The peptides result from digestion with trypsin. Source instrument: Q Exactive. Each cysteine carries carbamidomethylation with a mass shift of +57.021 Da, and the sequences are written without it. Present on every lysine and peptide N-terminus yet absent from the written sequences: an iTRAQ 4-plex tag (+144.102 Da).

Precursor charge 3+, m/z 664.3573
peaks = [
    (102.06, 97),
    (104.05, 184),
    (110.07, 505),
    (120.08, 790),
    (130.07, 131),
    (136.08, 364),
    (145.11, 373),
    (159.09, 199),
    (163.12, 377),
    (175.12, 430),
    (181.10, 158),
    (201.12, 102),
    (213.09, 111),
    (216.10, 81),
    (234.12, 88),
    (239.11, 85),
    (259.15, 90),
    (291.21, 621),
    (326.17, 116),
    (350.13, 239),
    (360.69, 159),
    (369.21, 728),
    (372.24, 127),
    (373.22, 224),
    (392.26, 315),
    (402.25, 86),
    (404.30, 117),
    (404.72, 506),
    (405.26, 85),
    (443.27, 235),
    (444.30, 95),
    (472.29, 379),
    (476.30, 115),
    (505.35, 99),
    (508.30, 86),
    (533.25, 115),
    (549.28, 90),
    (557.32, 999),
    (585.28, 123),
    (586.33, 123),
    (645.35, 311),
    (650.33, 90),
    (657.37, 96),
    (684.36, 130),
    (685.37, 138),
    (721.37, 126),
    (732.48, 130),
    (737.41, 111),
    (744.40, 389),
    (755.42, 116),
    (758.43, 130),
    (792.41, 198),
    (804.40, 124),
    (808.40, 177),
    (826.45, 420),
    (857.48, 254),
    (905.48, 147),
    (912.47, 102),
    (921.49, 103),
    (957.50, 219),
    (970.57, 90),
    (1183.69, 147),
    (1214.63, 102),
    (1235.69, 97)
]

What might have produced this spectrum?
NIANPTAMLLSATNM(ox)LR (prob. 99%)

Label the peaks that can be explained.
* 557.32 = b4+
* 175.12 = y1+
* 826.45 = b7+
* 744.40 = y7-CH4SO+
* 145.11 = intact tag
* 857.48 = y8-CH4SO+
* 443.27 = b3+
* 957.50 = b8+
* 104.05 = M immonium
* 808.40 = y7+
* 372.24 = b2+
* 721.37 = y6+
* 586.33 = y5-CH4SO+
* 755.42 = b6+
* 737.41 = b6-H2O+
* 921.49 = y8+
* 657.37 = y6-CH4SO+
* 549.28 = y4+
* 259.15 = b1+
* 970.57 = y9-CH4SO+
* 650.33 = y5+

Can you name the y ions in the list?
y1, y4, y5, y6, y7 and y8.